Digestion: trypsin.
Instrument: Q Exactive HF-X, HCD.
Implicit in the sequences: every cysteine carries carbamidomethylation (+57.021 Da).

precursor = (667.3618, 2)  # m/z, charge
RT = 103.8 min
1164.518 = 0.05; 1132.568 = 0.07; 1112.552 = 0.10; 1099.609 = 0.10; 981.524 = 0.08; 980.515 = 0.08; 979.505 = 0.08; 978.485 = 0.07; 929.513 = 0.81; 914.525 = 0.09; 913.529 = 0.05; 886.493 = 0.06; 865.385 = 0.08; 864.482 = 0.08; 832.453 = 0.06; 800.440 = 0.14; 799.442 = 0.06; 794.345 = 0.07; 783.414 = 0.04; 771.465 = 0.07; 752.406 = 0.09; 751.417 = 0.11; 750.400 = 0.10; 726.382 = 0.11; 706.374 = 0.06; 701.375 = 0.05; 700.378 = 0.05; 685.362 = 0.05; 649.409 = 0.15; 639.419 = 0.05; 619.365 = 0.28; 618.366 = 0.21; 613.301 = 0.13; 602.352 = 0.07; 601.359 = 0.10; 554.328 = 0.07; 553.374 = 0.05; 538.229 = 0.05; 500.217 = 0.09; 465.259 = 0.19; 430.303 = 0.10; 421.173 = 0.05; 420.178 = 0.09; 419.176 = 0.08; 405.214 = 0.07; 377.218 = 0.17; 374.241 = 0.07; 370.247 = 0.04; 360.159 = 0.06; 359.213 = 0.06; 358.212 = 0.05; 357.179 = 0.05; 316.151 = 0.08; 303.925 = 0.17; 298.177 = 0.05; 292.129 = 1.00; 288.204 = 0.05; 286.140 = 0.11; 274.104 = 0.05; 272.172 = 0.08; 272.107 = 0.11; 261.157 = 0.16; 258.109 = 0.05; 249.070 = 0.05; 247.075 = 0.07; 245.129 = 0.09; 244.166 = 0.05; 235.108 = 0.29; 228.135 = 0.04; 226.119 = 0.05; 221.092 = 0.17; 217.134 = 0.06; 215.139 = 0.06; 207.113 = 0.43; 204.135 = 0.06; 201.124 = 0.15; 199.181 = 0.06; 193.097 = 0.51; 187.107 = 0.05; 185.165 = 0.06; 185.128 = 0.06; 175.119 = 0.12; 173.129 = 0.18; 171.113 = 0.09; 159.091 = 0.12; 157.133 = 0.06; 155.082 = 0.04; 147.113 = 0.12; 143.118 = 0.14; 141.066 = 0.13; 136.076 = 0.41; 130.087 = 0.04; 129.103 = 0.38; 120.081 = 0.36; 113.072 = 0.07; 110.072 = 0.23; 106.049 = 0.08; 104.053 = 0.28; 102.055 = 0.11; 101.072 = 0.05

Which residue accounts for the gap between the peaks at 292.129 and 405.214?
The match is leucine or isoleucine (L/I): gap 113.085, residue mass 113.084.

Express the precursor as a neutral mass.
1332.709 Da, where the mass equals 2 times (m/z − 1.00728).

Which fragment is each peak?
292.129 b3; 929.513 y9; 207.113 a2; 129.103 y1-H2O; 120.081 immonium F; 235.108 b2; 104.053 immonium M; 465.259 y9++; 377.218 a4; 613.301 internal PGDMVL; 147.113 y1; 430.303 y4; 1099.609 y11; 500.217 internal PGDMV; 405.214 b4; 832.453 y8; 204.135 y2; 187.107 y2-NH3; 130.087 y1-NH3

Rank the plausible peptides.
SFGLPGDMVLLGK, very strong, 99%

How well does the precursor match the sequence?
The theoretical m/z is 667.3629, which gives an error of -1.6 ppm.

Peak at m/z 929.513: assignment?
The annotation at m/z 929.513 is y9, which stands for the last 9 residues (PGDMVLLGK), charge 1+.